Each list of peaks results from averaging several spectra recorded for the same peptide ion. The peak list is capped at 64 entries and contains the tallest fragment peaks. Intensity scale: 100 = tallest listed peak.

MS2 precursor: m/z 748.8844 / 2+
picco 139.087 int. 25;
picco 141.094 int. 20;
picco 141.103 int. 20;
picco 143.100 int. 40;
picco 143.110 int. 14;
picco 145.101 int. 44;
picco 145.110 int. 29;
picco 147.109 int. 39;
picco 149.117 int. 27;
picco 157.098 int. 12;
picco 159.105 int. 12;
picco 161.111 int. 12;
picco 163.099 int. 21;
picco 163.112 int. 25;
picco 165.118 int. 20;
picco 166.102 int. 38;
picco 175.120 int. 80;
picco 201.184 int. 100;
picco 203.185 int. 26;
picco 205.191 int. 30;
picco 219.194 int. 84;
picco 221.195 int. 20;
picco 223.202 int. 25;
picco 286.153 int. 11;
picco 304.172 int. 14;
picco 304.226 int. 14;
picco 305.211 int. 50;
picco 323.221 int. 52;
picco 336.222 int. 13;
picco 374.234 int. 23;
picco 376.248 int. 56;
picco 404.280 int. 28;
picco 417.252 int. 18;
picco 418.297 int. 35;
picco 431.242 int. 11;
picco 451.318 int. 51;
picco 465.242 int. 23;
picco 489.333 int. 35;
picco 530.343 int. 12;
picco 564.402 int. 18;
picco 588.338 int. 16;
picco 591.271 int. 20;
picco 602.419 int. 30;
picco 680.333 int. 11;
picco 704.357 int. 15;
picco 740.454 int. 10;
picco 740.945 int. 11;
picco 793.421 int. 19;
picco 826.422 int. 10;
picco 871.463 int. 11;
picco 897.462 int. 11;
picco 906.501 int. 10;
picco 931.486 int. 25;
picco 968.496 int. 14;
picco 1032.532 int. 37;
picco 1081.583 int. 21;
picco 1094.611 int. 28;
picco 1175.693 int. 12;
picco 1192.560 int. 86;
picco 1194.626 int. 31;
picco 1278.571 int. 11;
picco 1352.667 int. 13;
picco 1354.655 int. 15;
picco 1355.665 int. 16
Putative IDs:
1. [+304.2054]-C[+57.0215]TGGLIC[+57.0215]GAQR (confidence 99%)
Modified residues: an iTRAQ 8-plex tag on the N-terminus, carbamidomethylation on C1 and carbamidomethylation on C7
Theoretical neutral mass: 1495.7542 Da
Explained intensity: 18%
Species: Escherichia coli
Stretches of unproven order: G8-Q10
Assignments:
- 175.120: y1
- 286.153: y2-NH3
- 305.211: cleaved tag
- 431.242: y4
- 465.242: b1
- 591.271: y5
- 680.333: b4
- 704.357: y6
- 793.421: b5
- 906.501: b6
- 931.486: y9
- 1032.532: y10

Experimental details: Source organism: Escherichia coli. Ion dissociation was performed by HCD.